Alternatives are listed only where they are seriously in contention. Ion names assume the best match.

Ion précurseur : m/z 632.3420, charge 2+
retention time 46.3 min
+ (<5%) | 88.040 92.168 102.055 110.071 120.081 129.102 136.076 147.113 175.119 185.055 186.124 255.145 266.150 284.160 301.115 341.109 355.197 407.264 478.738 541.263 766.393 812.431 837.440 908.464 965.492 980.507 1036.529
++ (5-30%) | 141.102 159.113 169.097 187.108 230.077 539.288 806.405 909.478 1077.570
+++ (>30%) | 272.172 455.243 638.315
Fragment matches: {"y1": 175.119, "y2": 272.172, "y7": 812.431, "y8": 909.478, "y8(2+)": 455.243, "y10": 1077.570, "y10(2+)": 539.288, "b2": 187.108, "b3": 284.160, "b4": 355.197, "y2-17": 255.145, "b2-18": 169.097, "b3-18": 266.150, "a2": 159.113, "int(PSQLD)": 541.263, "int(PPSQLD)": 638.315, "immonium D": 88.040}
Candidates, best first: {"SVPAPPSQLDPR": "confident, 99%"}
Modified residues: none
Chemical formula: C55H90N16O18
Monoisotopic mass: 1262.6619 Da
Cleavages seen: 6 of 11
Source protein: Protein phosphatase 1 regulatory subunit 1B (Ppp1r1b, Q60829)
Protein positions: 12-23
Organism: Mus musculus
Order not shown by the fragments: S1-V2, P6-D10

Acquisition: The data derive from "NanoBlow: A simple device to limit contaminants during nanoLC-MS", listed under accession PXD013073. Source organism: Mus musculus. Conditions of this sample: material: brain tryptic digest; dose: 100 ng peptide injected. Protease: trypsin. MS2 spectra: HCD, acquired on Q Exactive.